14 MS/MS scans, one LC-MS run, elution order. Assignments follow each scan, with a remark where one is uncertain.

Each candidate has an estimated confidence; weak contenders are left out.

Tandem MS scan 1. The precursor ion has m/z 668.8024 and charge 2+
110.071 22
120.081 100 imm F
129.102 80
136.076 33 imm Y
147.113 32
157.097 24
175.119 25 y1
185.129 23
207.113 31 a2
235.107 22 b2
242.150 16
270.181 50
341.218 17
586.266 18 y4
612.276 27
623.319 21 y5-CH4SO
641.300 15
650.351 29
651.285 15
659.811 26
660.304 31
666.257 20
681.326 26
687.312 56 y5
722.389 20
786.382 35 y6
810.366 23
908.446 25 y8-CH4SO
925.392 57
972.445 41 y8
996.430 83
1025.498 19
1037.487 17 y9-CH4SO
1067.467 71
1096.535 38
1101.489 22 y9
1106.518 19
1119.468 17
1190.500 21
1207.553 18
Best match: FSEGEVTTM[Oxidation]YR selected as M+1 (confident)
Neutral mass: 1335.590 Da (M+1 peak)

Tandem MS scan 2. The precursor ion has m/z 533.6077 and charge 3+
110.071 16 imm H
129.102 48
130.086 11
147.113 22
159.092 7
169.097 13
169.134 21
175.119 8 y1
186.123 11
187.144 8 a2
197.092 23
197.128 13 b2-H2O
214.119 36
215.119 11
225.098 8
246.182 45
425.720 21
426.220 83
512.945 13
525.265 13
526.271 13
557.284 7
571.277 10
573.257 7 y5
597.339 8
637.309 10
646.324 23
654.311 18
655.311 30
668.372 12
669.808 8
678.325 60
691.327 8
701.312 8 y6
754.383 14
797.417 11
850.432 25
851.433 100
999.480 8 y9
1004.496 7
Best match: LTAEAIAQVQGM[Oxidation]GHR selected as M+1 (likely); else DIYRVKSC[Carbamidomethyl]EMVAK (unlikely)
Neutral mass: 1597.801 Da (M+1 peak)

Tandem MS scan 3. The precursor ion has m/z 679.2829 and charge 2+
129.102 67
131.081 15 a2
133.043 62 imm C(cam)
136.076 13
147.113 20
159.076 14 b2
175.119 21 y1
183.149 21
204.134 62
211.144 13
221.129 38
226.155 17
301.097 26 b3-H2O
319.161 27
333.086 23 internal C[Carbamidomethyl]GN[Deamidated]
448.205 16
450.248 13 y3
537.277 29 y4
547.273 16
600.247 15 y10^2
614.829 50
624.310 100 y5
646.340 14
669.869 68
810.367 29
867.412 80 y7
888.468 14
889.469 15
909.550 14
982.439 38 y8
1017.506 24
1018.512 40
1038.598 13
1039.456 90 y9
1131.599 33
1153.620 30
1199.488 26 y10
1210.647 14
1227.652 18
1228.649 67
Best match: GTC[Carbamidomethyl]GN[Deamidated]GWSSFQR (confident)
Neutral mass: 1356.551 Da

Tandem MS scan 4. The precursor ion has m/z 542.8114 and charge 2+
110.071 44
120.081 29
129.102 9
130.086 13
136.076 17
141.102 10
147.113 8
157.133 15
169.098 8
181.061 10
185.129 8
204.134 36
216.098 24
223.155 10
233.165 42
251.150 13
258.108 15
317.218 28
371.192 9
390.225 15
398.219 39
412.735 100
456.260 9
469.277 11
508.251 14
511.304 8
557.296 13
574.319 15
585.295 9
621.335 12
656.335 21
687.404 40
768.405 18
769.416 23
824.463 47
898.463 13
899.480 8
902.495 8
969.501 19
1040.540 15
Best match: no peptide assigned
Neutral mass: 1083.608 Da

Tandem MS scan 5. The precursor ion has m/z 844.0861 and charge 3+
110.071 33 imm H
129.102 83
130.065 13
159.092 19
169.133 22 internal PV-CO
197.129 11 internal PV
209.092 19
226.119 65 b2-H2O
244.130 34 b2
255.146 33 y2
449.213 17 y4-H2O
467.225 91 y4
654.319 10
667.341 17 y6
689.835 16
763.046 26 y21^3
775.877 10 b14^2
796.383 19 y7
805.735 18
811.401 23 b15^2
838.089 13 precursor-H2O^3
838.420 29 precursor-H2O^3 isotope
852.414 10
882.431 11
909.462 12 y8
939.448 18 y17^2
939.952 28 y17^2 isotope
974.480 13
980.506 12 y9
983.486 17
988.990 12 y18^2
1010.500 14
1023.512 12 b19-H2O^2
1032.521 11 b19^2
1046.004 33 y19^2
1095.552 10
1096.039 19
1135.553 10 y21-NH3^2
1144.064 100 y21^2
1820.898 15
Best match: DKPVNVDVDRDPAEALETVPDHV (likely)
Neutral mass: 2529.236 Da

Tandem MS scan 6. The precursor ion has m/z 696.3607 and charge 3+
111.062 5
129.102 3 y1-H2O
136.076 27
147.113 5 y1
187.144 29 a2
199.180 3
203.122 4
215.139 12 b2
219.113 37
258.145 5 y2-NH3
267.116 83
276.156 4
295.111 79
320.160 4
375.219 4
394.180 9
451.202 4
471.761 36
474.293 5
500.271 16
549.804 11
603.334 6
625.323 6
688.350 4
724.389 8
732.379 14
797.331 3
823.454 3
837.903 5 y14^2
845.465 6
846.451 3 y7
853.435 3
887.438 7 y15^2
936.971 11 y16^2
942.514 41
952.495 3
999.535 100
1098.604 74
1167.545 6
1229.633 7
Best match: TIVVSVQHDDFISLEEQK (probable)
Neutral mass: 2086.060 Da

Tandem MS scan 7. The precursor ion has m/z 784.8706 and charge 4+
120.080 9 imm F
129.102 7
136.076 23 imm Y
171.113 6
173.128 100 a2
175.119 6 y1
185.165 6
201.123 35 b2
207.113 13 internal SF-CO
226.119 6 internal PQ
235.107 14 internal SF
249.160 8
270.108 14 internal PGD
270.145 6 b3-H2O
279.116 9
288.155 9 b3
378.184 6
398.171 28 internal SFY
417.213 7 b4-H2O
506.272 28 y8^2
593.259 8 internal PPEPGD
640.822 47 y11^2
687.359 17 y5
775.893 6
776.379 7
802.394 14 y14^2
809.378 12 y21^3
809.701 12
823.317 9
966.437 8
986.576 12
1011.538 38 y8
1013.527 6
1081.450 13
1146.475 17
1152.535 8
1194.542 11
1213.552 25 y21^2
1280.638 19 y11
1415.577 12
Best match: TVSFYIPEEHQDSPPEPGDPQVFVEHR (probable)
Neutral mass: 3135.453 Da

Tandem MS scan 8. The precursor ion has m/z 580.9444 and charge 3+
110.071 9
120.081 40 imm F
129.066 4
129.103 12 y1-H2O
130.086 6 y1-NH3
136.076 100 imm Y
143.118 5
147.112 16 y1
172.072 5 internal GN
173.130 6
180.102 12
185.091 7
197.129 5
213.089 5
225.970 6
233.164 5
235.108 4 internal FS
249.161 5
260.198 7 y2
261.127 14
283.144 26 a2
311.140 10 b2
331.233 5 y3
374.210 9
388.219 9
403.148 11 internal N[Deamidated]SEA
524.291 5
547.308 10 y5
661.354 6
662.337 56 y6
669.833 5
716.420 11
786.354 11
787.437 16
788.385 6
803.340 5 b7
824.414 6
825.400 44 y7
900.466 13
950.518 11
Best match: YFSSFGNLYN[Deamidated]SEAIK (probable)
Neutral mass: 1739.811 Da

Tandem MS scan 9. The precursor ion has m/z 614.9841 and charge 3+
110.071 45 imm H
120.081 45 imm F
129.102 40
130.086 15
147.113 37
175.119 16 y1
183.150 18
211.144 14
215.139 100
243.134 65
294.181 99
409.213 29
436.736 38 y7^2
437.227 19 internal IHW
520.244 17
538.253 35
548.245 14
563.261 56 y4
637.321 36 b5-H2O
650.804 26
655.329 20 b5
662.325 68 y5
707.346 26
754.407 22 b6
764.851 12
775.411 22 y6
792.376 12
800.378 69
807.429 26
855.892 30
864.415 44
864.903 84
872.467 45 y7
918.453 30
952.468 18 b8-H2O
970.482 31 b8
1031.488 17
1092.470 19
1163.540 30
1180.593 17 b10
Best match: AFIHWVSEPLVC[Carbamidomethyl]EVR selected as M+1 (confident)
Neutral mass: 1841.930 Da (M+1 peak)

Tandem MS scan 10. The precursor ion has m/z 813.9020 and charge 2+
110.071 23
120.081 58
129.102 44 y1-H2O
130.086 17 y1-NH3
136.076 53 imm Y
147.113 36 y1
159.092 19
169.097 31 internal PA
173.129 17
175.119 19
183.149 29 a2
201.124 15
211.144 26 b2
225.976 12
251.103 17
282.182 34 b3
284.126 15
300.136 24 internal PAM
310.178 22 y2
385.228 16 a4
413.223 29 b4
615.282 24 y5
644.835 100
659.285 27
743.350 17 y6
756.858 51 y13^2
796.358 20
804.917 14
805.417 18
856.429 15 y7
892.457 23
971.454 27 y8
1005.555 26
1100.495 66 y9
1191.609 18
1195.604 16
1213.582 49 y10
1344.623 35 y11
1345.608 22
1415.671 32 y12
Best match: LPAMLEDIQSSMYK selected as M+1 (confident)
Neutral mass: 1625.789 Da (M+1 peak)

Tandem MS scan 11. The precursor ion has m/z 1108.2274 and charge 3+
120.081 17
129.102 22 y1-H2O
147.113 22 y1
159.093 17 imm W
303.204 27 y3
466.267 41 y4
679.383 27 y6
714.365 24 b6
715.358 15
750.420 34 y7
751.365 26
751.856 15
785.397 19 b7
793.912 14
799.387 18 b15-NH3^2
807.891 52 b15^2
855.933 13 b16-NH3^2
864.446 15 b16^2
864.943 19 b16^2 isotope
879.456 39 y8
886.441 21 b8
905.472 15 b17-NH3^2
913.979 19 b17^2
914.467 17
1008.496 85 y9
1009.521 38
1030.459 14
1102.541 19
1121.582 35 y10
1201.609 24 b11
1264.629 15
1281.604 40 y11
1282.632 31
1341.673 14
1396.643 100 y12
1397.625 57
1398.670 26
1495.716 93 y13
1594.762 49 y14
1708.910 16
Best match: WKGENVATSEVADNLLVVDC[Carbamidomethyl]IEEANVYGVK selected as M+1 (probable)
Neutral mass: 3321.660 Da (M+1 peak)

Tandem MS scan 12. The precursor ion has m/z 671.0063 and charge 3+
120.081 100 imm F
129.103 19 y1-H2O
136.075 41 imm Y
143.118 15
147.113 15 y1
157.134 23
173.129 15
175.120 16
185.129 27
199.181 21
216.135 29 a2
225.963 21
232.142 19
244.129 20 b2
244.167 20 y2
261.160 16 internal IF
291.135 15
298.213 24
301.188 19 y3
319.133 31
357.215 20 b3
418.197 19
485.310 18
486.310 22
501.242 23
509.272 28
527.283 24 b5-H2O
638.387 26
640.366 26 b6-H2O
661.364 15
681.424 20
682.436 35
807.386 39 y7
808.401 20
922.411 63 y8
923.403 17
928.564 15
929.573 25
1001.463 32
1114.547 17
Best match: [Carbamidomethyl]-SVITSIFGNLDYDDIGPK (unlikely)
Neutral mass: 2009.997 Da

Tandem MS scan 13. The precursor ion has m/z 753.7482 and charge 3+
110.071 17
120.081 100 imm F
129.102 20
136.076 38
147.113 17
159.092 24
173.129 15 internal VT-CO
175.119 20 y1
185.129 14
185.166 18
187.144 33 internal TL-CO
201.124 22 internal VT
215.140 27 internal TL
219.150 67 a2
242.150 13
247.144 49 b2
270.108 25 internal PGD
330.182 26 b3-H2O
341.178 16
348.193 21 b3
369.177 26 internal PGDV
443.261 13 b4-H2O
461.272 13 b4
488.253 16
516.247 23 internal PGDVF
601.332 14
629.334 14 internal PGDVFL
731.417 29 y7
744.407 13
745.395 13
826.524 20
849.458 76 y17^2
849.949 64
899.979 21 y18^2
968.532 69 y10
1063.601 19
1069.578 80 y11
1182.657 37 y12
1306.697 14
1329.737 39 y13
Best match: FVTLTPGDVFLTGT[Dehydrated]PPGVGVFR (unlikely)
Neutral mass: 2258.223 Da

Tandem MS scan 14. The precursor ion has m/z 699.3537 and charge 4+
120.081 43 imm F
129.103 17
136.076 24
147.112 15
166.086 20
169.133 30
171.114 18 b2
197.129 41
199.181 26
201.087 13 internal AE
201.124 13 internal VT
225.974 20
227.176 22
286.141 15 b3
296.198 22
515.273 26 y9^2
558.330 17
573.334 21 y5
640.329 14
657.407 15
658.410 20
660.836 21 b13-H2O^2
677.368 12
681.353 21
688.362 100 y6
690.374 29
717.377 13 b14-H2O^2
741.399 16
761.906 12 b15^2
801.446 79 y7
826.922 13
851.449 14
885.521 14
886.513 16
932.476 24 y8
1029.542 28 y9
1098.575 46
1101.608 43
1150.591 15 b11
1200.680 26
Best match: LGDPAEFAHLVTSLAENPMIN[Deamidated]GEVIR (probable)
Neutral mass: 2793.386 Da

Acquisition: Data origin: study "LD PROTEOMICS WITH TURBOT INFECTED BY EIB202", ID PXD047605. Sample: Scophthalmus maximus. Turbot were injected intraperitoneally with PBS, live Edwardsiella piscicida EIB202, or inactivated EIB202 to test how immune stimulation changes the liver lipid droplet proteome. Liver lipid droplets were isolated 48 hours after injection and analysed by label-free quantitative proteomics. Sample details: material: liver lipid droplets; time: 48 hours post-injection; treatment: PBS injection (control). Enzyme: trypsin. Fragmentation: HCD; instrument: Q Exactive HF.